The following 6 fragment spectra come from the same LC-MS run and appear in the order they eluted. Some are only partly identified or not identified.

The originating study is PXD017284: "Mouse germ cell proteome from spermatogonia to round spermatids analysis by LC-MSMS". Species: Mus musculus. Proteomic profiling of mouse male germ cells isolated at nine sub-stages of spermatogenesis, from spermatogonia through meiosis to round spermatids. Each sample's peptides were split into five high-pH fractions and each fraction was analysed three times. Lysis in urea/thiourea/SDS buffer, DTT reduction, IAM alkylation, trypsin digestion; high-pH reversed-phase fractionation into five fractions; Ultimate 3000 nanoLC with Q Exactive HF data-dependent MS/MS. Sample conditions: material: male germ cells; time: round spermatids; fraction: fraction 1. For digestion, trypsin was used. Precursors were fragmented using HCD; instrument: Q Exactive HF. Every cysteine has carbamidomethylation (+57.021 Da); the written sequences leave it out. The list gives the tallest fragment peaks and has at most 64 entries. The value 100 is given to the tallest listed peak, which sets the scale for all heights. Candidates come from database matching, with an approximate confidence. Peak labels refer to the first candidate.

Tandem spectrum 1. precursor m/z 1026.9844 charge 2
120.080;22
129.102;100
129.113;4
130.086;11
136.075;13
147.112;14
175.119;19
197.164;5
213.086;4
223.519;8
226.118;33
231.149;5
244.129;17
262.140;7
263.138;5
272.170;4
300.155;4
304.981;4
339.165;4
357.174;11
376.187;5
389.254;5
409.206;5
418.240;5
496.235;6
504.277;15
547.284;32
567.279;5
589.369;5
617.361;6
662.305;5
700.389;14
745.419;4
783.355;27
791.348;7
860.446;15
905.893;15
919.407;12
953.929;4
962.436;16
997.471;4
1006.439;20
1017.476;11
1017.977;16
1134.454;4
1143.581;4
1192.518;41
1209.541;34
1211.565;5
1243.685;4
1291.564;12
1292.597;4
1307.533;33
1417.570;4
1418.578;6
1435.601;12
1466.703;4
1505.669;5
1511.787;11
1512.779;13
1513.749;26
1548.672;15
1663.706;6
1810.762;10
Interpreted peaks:
* 147.112 = y1 +K
* 262.140 = y2 +D
* 418.240 = y3 +R
* 547.284 = y4 +E
* 662.305 = y5 +D
* 791.348 = y6 +E
* 919.407 = y7 +Q
* 1006.439 = y8 +S
* 1192.518 = y9 +W
* 1307.533 = y10 +D
* 1435.601 = y11 +Q
* 1548.672 = y12 +L
* 1663.706 = y13 +D
* 1810.762 = y14 +F
* 905.893 = y14++
* 962.436 = y15++ +I
* 389.254 = b3 +KIF
* 504.277 = b4 +D
* 617.361 = b5 +L
* 745.419 = b6 +Q
* 860.446 = b7 +D
* 567.279 = b9++ +WS
* 1505.669 = b12 +QED
* 129.102 = y1-H2O
* 130.086 = y1-NH3
* 244.129 = y2-H2O
* 1417.570 = y11-H2O
* 1418.578 = y11-NH3
* 953.929 = y15-NH3++
* 589.369 = a5
* 1017.476 = precursor-H2O++
* 1017.977 = precursor-NH3++
* 357.174 = int(DLQ)
* 376.187 = int(IFD)
* 120.080 = F immonium
* 129.113 = R immonium
Possible sequences:
#1 KIFDLQDWSQEDERDK picked at isotope +1 - very strong
Explained intensity: 65%
Precursor neutral mass: 2051.954 Da (M+1 peak)

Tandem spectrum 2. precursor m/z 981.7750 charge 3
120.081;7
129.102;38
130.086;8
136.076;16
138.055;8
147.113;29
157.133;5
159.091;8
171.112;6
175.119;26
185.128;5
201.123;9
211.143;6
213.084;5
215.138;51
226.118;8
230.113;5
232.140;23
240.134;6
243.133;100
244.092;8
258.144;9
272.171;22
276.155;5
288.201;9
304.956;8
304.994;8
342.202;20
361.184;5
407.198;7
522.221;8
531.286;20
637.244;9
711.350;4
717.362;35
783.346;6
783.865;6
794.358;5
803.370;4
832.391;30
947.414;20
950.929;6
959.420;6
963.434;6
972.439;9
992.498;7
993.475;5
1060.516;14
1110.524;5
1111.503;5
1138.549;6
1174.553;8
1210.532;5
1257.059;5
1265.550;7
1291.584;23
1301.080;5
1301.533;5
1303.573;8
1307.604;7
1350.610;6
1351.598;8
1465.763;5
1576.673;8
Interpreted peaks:
* 175.119 = y1 +R
* 232.140 = y2 +G
* 361.184 = y3 +E
* 531.286 = y5 +GL
* 717.362 = y6 +W
* 832.391 = y7 +D
* 947.414 = y8 +D
* 1060.516 = y9 +L
* 1174.553 = y10 +N
* 1303.573 = y11 +E
* 1576.673 = y14 +GSE
* 243.133 = b2 +LE
* 342.202 = b3 +V
* 1291.584 = y25-H2O++
* 215.138 = a2
* 171.112 = int(VA)
* 240.134 = int(VAS-H2O)
* 244.092 = int(EN)
* 258.144 = int(VAS)
* 159.091 = W immonium
Possible sequences:
#1 LEVASGQGGQHATEGSEENLDDWGLEGR picked at isotope +2 - strong
Explained intensity: 55%
Precursor neutral mass: 2942.303 Da (M+2 peak)

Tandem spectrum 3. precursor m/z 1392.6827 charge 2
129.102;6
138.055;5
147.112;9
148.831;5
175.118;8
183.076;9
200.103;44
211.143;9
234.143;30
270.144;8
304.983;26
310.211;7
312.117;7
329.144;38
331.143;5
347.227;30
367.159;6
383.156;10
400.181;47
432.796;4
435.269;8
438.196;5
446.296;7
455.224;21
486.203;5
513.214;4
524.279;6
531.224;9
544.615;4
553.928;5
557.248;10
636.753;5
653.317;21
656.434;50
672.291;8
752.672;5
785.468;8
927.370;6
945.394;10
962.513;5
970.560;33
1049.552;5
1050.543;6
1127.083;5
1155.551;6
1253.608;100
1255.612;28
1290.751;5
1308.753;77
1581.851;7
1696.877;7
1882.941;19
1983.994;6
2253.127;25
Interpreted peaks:
* 147.112 = y1 +K
* 234.143 = y2 +S
* 347.227 = y3 +I
* 446.296 = y4 +V
* 656.434 = y6 +PL
* 785.468 = y7 +E
* 970.560 = y9 +GQ
* 1308.753 = y12 +PLQ
* 1581.851 = y14 +CL
* 1696.877 = y15 +D
* 1882.941 = y17 +GE
* 1983.994 = y18 +T
* 2253.127 = y21 +PAT
* 1127.083 = y21++
* 200.103 = b2 +AQ
* 329.144 = b3 +E
* 400.181 = b4 +A
* 531.224 = b5 +M
* 129.102 = y1-H2O
* 1290.751 = y12-H2O
* 183.076 = b2-NH3
* 312.117 = b3-NH3
* 383.156 = b4-NH3
* 513.214 = b5-H2O
* 211.143 = int(LP)
* 270.144 = int(PAT)
* 310.211 = int(PLV)
* 486.203 = int(DCLP)
* 524.279 = int(PLQGQ)
Possible sequences:
#1 AQEAMPATTGEDCLPLQGQEPLVISK picked at isotope +1 - very strong
Explained intensity: 62%
Precursor neutral mass: 2783.351 Da (M+1 peak)

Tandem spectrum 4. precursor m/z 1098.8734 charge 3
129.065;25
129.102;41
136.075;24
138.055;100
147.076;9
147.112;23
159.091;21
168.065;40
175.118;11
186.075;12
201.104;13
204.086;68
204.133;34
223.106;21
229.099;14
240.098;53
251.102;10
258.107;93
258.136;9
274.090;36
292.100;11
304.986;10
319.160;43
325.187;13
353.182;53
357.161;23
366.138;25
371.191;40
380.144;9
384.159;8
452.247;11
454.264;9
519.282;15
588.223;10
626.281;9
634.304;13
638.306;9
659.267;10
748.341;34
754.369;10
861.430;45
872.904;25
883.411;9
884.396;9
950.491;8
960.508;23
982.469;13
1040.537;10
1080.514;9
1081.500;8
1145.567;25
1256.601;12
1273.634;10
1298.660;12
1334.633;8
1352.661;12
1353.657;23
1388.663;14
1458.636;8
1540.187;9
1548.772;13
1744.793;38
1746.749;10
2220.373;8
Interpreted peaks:
* 147.112 = y1 +K
* 204.133 = y2 +G
* 319.160 = y3 +D
* 519.282 = y5 +TV
* 634.304 = y6 +D
* 748.341 = y7 +N
* 861.430 = y8 +L
* 960.508 = y9 +V
* 1145.567 = y11 +GQ
* 1273.634 = y12 +Q
* 1388.663 = y13 +D
* 1744.793 = y16 +PMQ
* 872.904 = y16++
* 258.107 = b2 +EQ
* 371.191 = b3 +I
* 982.469 = b8
* 1352.661 = b11 +LKE
* 1548.772 = b13 +PV
* 129.102 = y1-H2O
* 201.104 = y4-NH3++
* 1256.601 = y12-NH3
* 240.098 = b2-H2O
* 353.182 = b3-H2O
* 452.247 = b4-H2O
* 638.306 = b6-H2O
* 229.099 = int(PM)
* 357.161 = int(PMQ)
* 454.264 = int(KEPV)
* 136.075 = Y immonium
* 1353.657 = b11 M+1
Possible sequences:
#1 EQIVEGYYLKEPVPMQDQGQVLNDTVDGK picked at isotope +2 - very strong
Explained intensity: 58%
Precursor neutral mass: 3293.598 Da (M+2 peak)

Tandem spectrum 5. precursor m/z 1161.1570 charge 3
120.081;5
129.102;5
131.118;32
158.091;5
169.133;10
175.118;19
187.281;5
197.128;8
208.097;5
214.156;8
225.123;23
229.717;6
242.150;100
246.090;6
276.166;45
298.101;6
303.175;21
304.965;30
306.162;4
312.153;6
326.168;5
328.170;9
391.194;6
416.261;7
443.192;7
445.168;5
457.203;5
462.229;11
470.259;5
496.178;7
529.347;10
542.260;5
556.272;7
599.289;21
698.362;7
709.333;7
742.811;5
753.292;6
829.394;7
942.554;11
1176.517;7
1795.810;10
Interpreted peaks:
* 175.118 = y1 +R
* 276.166 = y2 +T
* 391.194 = y3 +D
* 462.229 = y4 +A
* 599.289 = y5 +H
* 698.362 = y6 +V
* 829.394 = y7 +M
* 1176.517 = y10 +MES
* 242.150 = b2 +LQ
* 470.259 = b4 +ID
* 158.091 = y1-NH3
* 225.123 = b2-NH3
* 214.156 = a2
* 169.133 = int(PV-CO)
* 197.128 = int(PV)
* 312.153 = int(DPV)
* 326.168 = int(IDP)
Possible sequences:
#1 LQIDPVM(+15.99)VETMEMSQDYYDMESMVHADTR picked at isotope +1 - very weak
#2 LQIDPVMVETMEM(+15.99)SQDYYDMESMVHADTR picked at isotope +1 - very weak
#3 LQIDPVMVETM(+15.99)EMSQDYYDMESMVHADTR picked at isotope +1 - very weak
#4 LQIDPVM(+15.99)VETMEMSQ(+0.98)DYYDMESMVHADTR - very weak
Precursor neutral mass: 3480.449 Da (M+1 peak)

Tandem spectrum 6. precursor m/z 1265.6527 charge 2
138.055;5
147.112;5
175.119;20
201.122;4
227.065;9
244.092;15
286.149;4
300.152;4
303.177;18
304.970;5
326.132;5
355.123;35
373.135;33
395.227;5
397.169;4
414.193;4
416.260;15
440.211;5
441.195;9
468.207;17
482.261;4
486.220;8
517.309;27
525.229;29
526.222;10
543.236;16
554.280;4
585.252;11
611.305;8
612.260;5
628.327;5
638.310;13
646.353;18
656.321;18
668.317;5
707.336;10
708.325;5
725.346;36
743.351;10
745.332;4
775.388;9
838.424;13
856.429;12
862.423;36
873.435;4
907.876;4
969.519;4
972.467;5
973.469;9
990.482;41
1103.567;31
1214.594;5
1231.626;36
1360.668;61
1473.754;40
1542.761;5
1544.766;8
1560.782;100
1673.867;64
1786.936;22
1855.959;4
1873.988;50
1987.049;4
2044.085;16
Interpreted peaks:
* 175.119 = y1 +R
* 303.177 = y2 +Q
* 416.260 = y3 +L
* 517.309 = y4 +T
* 646.353 = y5 +E
* 775.388 = y6 +E
* 862.423 = y7 +S
* 990.482 = y8 +Q
* 1103.567 = y9 +L
* 1231.626 = y10 +Q
* 1360.668 = y11 +E
* 1473.754 = y12 +L
* 1560.782 = y13 +S
* 1673.867 = y14 +L
* 1786.936 = y15 +L
* 1873.988 = y16 +S
* 1987.049 = y17 +L
* 2044.085 = y18 +G
* 373.135 = b3 +EDQ
* 486.220 = b4 +L
* 543.236 = b5 +G
* 656.321 = b6 +L
* 743.351 = b7 +S
* 856.429 = b8 +L
* 969.519 = b9 +L
* 286.149 = y2-NH3
* 972.467 = y8-H2O
* 973.469 = y8-NH3
* 1214.594 = y10-NH3
* 1542.761 = y13-H2O
* 1855.959 = y16-H2O
* 227.065 = b2-H2O
* 355.123 = b3-H2O
* 468.207 = b4-H2O
* 525.229 = b5-H2O
* 526.222 = b5-NH3
* 638.310 = b6-H2O
* 725.346 = b7-H2O
* 838.424 = b8-H2O
* 628.327 = a6
* 201.122 = int(LS)
* 244.092 = int(DQ)
Possible sequences:
#1 EDQLGLSLLSLEQLQSEETLQR picked at isotope +1 - very strong
Explained intensity: 88%
Precursor neutral mass: 2529.291 Da (M+1 peak)